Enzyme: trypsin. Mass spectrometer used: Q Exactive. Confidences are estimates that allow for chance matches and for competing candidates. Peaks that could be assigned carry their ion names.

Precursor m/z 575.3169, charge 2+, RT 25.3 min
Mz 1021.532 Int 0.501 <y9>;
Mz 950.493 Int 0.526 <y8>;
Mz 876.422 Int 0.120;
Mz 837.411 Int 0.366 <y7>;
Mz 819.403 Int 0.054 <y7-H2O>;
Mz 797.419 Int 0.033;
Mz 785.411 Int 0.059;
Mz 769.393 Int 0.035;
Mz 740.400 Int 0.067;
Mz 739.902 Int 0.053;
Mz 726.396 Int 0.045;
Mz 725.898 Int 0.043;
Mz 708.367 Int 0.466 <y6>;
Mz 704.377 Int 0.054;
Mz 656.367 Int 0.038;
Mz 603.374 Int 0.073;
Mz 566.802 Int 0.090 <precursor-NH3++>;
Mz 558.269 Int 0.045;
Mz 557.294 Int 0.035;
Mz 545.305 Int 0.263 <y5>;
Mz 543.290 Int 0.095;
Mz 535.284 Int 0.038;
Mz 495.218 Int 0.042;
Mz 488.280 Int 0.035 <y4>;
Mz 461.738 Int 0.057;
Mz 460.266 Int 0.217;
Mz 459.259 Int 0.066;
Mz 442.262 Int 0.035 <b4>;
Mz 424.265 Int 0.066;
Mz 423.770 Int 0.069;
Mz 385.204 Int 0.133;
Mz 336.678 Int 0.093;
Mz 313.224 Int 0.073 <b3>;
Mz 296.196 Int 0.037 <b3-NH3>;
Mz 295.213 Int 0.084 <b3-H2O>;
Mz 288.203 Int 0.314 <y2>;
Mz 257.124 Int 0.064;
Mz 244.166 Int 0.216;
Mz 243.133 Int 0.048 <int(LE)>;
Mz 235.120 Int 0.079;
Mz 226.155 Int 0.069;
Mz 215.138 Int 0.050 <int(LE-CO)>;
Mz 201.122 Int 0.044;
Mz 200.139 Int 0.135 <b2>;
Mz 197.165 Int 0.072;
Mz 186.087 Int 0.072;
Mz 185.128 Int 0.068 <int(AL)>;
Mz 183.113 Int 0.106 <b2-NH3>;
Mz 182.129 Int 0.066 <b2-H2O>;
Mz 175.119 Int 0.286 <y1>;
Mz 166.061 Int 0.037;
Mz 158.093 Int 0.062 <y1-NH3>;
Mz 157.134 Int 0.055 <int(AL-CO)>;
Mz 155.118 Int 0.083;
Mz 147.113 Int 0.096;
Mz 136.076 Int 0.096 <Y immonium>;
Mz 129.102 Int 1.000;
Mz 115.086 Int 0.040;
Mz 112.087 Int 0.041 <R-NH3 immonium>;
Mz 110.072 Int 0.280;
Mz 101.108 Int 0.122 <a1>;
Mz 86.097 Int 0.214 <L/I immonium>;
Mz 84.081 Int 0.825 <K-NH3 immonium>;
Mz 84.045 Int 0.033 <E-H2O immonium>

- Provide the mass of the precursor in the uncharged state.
  In daltons, 1148.619, from (m/z − 1.00728) × 2.

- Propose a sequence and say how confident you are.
  - KALEYGAELR 0.99

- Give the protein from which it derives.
  ABC transporter ATP-binding protein (FRAAL1581, Q0RQD9), residues 365 to 374.

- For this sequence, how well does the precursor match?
  Calculated m/z: 575.3168; error: +0.2 ppm.

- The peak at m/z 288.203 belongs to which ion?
  The m/z 288.203 peak is y2, meaning the last 2 residues (LR), charge 1+.